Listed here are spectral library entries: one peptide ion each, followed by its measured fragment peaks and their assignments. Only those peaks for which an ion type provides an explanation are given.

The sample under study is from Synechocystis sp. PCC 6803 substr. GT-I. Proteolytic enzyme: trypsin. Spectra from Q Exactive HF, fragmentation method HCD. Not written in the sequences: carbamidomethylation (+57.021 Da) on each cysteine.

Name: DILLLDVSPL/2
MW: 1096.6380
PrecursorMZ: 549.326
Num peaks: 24
86.097 22 immonium L/I
157.097 3 SP-28 internal
185.092 5 SP internal
187.107 3 VS internal
199.181 4 IL-28 internal
201.124 48 a2
215.103 2 DV internal
227.176 7 IL internal
229.119 34 b2
229.155 100 y2
284.124 2 DVS-18 internal
302.134 4 DVS internal
314.208 1 a3
316.187 15 y3
328.186 4 LDV internal
340.260 2 ILL internal
342.202 41 b3
415.220 4 LDVS internal
427.291 2 a4
441.271 4 LLDV internal
455.286 17 b4
568.371 3 b5
683.398 2 b6
782.459 1 b7
ID confidence: very high, 99%